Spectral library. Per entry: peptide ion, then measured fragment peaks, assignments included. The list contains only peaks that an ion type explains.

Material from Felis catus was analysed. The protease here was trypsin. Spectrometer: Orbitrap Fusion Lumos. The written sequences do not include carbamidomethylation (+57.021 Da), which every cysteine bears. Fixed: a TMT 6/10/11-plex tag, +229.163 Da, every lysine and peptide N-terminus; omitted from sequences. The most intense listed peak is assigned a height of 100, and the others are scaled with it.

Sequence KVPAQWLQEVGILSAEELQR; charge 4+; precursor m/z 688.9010
1115.602 <37> [y10+]  945.494 <45> [y8+]  848.001 <70> [b11++]  832.418 <100> [y7+]  769.956 <96> [b9++]  641.408 <65> [b7++]  584.864 <66> [b6++]  491.825 <55> [b5++]  230.170 <64> [tag ion]  175.119 <54> [y1+]
Match confidence: near certain, 99%

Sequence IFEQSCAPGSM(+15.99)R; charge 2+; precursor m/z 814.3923
1221.529 <13> [y11-CH4SO+]  1074.464 <3> [y10-CH4SO+]  1065.521 <5> [b7+]  945.417 <4> [y9-CH4SO+]  834.457 <3> [b5+]  817.360 <3> [y8-CH4SO+]  782.392 <100> [precursor-CH4SO++]  747.420 <4> [b4+]  619.365 <5> [b3+]  591.369 <2> [a3+]
499.262 <3> [y5-CH4SO+]  490.321 <4> [b2+]  343.254 <7> [b1+]  315.259 <5> [a1+]  230.170 <15> [tag ion]  175.119 <4> [y1+]
Match confidence: near certain, 98%